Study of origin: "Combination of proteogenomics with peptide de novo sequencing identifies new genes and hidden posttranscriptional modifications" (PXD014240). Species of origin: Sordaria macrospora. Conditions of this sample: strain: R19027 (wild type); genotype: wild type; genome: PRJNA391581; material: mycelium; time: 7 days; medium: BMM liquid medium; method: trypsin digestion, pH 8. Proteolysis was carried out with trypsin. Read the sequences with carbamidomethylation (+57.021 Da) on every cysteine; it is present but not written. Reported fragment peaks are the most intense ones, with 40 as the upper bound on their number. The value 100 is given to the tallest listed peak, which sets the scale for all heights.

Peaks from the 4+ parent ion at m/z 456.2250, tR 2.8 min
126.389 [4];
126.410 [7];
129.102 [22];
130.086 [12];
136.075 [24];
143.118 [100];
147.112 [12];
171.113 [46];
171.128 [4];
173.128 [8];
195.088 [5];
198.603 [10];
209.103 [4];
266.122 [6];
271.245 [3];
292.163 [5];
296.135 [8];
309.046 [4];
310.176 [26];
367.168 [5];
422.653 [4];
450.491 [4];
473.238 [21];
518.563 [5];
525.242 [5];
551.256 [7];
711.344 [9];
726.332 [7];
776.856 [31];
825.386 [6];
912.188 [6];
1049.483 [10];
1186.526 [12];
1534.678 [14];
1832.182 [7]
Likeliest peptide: VAVTGHAHSHNTHYYK (prob. 99%)
Calculated mass: 1820.8707 Da
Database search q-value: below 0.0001
Order not fixed by the main ion series: V1-A2, G5-A7, S9-H10, T12-H13
What each peak is:
126.389 [4] (?);
126.410 [7] (?);
129.102 [22] (y1-H2O);
130.086 [12] (y1-NH3);
136.075 [24] (Y immonium);
143.118 [100] (a2);
147.112 [12] (y1);
171.113 [46] (b2);
171.128 [4] (?);
173.128 [8] (?);
195.088 [5] (int. GH);
198.603 [10] (?);
209.103 [4] (int. HA);
266.122 [6] (int. GHA);
271.245 [3] (?);
292.163 [5] (y2-H2O);
296.135 [8] (int. TGH);
309.046 [4] (?);
310.176 [26] (y2);
367.168 [5] (?);
422.653 [4] (?);
450.491 [4] (?);
473.238 [21] (y3);
518.563 [5] (?);
525.242 [5] (y8++);
551.256 [7] (y14+++);
711.344 [9] (y5);
726.332 [7] (y12++);
776.856 [31] (y13++);
825.386 [6] (y6);
912.188 [6] (?);
1049.483 [10] (y8);
1186.526 [12] (y9);
1534.678 [14] (y13-H2O);
1832.182 [7] (?)